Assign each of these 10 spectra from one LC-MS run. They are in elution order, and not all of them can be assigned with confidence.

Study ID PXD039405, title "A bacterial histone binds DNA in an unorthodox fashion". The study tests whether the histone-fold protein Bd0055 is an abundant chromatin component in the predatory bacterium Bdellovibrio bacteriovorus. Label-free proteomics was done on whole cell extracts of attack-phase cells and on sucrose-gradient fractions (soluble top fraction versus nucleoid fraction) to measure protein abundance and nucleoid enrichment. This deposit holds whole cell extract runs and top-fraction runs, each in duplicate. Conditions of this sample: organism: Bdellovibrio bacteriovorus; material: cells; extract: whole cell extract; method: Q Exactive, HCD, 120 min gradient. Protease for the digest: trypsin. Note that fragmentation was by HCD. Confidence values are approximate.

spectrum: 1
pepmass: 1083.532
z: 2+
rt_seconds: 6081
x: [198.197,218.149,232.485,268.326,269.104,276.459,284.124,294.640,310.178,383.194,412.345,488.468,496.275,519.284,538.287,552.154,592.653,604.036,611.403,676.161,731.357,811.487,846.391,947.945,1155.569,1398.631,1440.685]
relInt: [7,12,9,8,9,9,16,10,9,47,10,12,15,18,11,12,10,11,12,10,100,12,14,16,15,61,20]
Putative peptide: GAAPAAGGAAAGGMPLVDPN(deam)DSVAK, probability 60%
Peak labels: y2 (218.149) | y5 (519.284) | y7 (731.357) | y8 (846.391) | y11 (1155.569)

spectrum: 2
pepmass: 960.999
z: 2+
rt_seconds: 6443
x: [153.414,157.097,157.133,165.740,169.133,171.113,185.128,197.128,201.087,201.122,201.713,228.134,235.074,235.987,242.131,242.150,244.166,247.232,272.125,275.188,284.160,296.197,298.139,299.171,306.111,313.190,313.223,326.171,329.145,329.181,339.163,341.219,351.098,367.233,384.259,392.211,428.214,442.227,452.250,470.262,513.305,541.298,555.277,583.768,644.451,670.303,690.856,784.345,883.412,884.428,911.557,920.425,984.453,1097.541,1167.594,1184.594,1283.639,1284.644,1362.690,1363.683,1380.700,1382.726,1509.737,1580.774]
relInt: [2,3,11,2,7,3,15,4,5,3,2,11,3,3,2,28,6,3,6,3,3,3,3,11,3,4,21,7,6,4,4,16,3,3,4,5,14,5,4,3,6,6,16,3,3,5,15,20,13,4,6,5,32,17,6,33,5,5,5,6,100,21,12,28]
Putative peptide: AIGVAEPVSITVNDYGTSK, probability 99%
Mods: none; Monoisotopic mass: 1919.9840 Da; Intensity explained: 76%; Taxon: Bdellovibrio bacteriovorus
Peak labels: int. GV (157.097) | a2 (157.133) | int. PV-CO (169.133) | int. IG (171.113) | b2 (185.128) | int. PV (197.128) | int. AE (201.087) | int. SI (201.122) | int. GVA (228.134) | b3 (242.150) | int. PVS (284.160) | int. AEP (298.139) | a4 (313.223) | int. EPV (326.171) | int. VND (329.145) | b4 (341.219) | y4 (392.211) | a6 (513.305) | b6 (541.298) | y5 (555.277) | y6 (670.303) | y13 2+ (690.856) | y7 (784.345) | y8 (883.412) | y9 (984.453) | y10 (1097.541) | y11 (1184.594) | y12 (1283.639) | y12 13C (1284.644) | y13-H2O (1362.690) | y13-NH3 (1363.683) | y13 (1380.700) | y14 (1509.737) | y15 (1580.774)

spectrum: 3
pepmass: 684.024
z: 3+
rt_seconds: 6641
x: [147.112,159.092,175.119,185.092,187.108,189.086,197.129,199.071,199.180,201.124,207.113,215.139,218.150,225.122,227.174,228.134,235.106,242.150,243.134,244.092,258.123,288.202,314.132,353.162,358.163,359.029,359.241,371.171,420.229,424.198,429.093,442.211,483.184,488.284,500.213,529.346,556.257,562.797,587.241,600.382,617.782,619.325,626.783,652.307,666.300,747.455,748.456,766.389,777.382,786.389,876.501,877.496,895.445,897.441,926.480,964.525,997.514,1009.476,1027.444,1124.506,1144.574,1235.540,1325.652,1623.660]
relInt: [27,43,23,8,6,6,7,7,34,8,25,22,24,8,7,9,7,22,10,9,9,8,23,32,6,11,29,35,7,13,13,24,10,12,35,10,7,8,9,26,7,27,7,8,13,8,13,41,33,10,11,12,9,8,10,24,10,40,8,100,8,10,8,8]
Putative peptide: ILNHFVSDAFKDELAMAK with an M+1 precursor, probability 99%
Mods: none; Monoisotopic mass: 2048.0401 Da; Intensity explained: 17%
Peak labels: y1 (147.112) | a2 (199.180) | y2-NH3 (201.124) | y2 (218.150) | b2 (227.174) | y4 (420.229) | y7 (777.382) | y14 2+ (786.389) | b8 (926.480) | b9 (997.514) | b10 (1144.574) | y12 (1325.652)

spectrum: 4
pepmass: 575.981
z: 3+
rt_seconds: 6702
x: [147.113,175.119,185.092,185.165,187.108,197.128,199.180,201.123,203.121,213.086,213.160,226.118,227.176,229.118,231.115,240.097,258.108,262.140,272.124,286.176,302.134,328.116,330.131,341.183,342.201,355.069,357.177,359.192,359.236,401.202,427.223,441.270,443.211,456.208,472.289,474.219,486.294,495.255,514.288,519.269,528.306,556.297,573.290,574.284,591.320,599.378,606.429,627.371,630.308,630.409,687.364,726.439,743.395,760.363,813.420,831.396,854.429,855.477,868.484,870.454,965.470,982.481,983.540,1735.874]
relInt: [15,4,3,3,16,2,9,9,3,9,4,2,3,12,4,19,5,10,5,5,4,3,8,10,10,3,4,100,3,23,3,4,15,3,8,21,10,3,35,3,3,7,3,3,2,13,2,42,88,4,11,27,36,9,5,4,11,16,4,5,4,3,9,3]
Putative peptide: VK(cm)DIIVEQLGVDPDK, probability 70%
Peak labels: y1 (147.113) | int. DP-CO (185.092) | int. IV-CO (185.165) | int. II-CO (199.180) | int. DI-CO (201.123) | int. DP (213.086) | int. IV (213.160) | int. II (227.176) | int. DI (229.118) | int. EQ-H2O (240.097) | int. EQ (258.108) | y2 (262.140) | int. GVD (272.124) | b2 (286.176) | int. K(cm)D (302.134) | int. DPD (328.116) | y3-H2O (341.183) | int. DII (342.201) | int. VEQ (357.177) | y3 (359.192) | b3 (401.202) | y8-H2O 2+ (427.223) | int. DIIV (441.270) | y4-H2O (456.208) | y4 (474.219) | a4 (486.294) | b4 (514.288) | int. K(cm)DII (528.306) | y5 (573.290) | a5 (599.378) | b5 (627.371) | y6 (630.308) | b6 (726.439) | y7 (743.395) | y8-NH3 (854.429) | b7 (855.477) | y9-H2O (982.481) | b8 (983.540)

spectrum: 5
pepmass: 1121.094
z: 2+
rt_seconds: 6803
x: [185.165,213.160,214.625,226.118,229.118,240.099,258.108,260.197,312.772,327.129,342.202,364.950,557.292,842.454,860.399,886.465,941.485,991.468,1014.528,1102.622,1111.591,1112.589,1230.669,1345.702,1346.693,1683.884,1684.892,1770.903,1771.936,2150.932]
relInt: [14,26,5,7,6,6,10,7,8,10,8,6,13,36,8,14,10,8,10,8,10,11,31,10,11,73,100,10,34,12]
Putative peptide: IVEQSPQLDELNSLREEIK with an M+1 precursor, probability 90%
Mods: none; Monoisotopic mass: 2239.1696 Da; Intensity explained: 74%; Taxon: Bdellovibrio bacteriovorus
Peak labels: a2 (185.165) | b2 (213.160) | int. PQ (226.118) | int. VE (229.118) | int. EQ-H2O (240.099) | int. EQ (258.108) | y2 (260.197) | b3 (342.202) | b5 (557.292) | y14 2+ (842.454) | y16-NH3 2+ (941.485) | y17 2+ (1014.528) | p-H2O 2+ (1111.591) | y10 (1230.669) | y11 (1345.702) | y14 (1683.884) | y14 13C (1684.892) | y15 (1770.903)

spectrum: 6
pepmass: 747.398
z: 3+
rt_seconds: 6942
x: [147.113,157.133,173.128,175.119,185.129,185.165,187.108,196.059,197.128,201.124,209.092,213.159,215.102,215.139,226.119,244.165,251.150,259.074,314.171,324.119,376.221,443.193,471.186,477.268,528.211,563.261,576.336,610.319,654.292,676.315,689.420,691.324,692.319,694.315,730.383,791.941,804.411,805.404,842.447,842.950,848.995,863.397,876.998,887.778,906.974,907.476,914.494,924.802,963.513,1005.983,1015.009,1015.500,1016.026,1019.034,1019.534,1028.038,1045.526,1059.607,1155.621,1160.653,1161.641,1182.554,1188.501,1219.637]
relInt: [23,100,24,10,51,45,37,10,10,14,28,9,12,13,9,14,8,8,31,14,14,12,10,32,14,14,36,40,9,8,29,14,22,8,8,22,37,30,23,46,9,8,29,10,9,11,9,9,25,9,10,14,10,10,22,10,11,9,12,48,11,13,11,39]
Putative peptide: AIELESGEHLTADAIIVTTGAK with an M+1 precursor, probability 99%
Mods: none; Monoisotopic mass: 2238.1743 Da; Intensity explained: 43%; Taxon: Bdellovibrio bacteriovorus
Peak labels: y1 (147.113) | a2 (157.133) | b2 (185.129) | y2-NH3 (201.124) | b3 (314.171) | y4 (376.221) | y5 (477.268) | y6 (576.336) | y7 (689.420) | y17 2+ (842.447) | y17 2+ 13C (842.950) | y18 2+ (906.974) | y18 2+ 13C (907.476) | y19 2+ (963.513) | y20-H2O 2+ (1019.034) | y20-H2O 2+ 13C (1019.534) | y20 2+ (1028.038) | y11 (1059.607) | y12 (1160.653)

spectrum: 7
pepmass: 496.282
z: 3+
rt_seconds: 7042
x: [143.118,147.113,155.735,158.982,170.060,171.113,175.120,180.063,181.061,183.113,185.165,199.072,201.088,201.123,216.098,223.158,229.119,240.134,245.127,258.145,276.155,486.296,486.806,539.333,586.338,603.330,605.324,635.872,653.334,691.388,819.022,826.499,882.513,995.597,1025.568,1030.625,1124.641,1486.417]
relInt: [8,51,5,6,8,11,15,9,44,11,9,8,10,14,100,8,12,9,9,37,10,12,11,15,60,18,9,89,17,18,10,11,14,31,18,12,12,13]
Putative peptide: SQVAEALREILEK with an M+1 precursor, probability 90%
Mods: none; Monoisotopic mass: 1484.8199 Da; Intensity explained: 54%
Peak labels: int. VA-CO (143.118) | y1 (147.113) | int. VA (171.113) | b2-NH3 (199.072) | int. AE (201.088) | b2 (216.098) | y2-H2O (258.145) | y2 (276.155) | y8 2+ (486.296) | y10 2+ (586.338) | y11 2+ (635.872) | y12-NH3 2+ (691.388)

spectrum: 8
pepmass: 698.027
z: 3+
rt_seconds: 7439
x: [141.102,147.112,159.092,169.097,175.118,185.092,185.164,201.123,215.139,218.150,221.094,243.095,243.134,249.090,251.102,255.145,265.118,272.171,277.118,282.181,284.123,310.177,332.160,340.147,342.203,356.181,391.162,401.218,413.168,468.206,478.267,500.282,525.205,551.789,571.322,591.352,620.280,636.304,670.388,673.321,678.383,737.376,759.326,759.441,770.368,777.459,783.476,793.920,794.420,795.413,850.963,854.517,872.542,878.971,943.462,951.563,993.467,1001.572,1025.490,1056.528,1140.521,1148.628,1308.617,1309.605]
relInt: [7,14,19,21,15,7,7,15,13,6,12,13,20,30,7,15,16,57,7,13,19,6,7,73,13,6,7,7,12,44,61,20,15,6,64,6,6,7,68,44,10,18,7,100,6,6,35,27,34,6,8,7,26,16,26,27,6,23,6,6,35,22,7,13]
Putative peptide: FPGEELPPSADPALVAVEPR with an M+1 precursor, probability 90%
Mods: none; Monoisotopic mass: 2090.0684 Da; Intensity explained: 39%; Taxon: Bdellovibrio bacteriovorus
Peak labels: y1 (175.118) | y2-NH3 (255.145) | y2 (272.171) | int. PAL (282.181) | int. PGE (284.123) | y3 (401.218) | int. PGEE (413.168) | int. PPSAD (468.206) | y4 (500.282) | y5 (571.322) | y6 (670.388) | b6 (673.321) | b7 (770.368) | y7 (783.476) | y8 (854.517) | y9 (951.563) | b10 (1025.490) | b11 (1140.521) | b13 (1308.617)

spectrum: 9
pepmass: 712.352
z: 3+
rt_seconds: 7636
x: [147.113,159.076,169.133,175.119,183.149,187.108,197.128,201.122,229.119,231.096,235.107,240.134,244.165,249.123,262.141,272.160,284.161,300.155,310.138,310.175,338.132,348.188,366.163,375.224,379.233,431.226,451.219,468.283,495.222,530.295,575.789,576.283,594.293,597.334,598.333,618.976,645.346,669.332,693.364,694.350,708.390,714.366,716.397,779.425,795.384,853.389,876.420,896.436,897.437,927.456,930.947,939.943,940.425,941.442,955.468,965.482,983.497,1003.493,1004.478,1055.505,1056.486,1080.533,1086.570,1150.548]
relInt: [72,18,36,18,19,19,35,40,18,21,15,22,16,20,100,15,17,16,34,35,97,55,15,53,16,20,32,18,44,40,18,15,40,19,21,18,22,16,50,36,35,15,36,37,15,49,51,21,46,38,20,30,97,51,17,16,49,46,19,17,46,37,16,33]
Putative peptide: TGLPVSIAEDPLSC(cam)VVM(ox)GSGK with an M+2 precursor, probability 90%
Mods: carbamidomethylation on C14 and oxidation on M17; Monoisotopic mass: 2132.0493 Da; Intensity explained: 37%; Taxon: Bdellovibrio bacteriovorus
Peak labels: y1 (147.113) | b2 (159.076) | y2-NH3 (187.108) | a3 (244.165) | b3 (272.160) | int. PVS (284.161) | y4 (348.188) | y5-CH4SO (431.226) | b5 (468.283) | y5 (495.222) | y6-CH4SO (530.295) | y11 2+ (575.789) | y6-H2O (576.283) | y6 (594.293) | y7 (693.364) | y8 (853.389) | y9-CH4SO (876.420) | y9 (940.425) | b10-H2O (965.482) | b10 (983.497) | y11-CH4SO (1086.570) | y11 (1150.548)

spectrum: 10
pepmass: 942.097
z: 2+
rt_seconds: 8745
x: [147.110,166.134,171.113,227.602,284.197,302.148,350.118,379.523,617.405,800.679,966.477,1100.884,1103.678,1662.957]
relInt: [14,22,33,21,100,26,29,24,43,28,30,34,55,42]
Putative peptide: IGIIPTLAPYLLPLFLK with an M+1 precursor, probability 90%
Mods: none; Monoisotopic mass: 1881.1743 Da; Intensity explained: 49%
Peak labels: y1 (147.110) | b2 (171.113) | b3 (284.197) | y5 (617.405) | y9 (1103.678)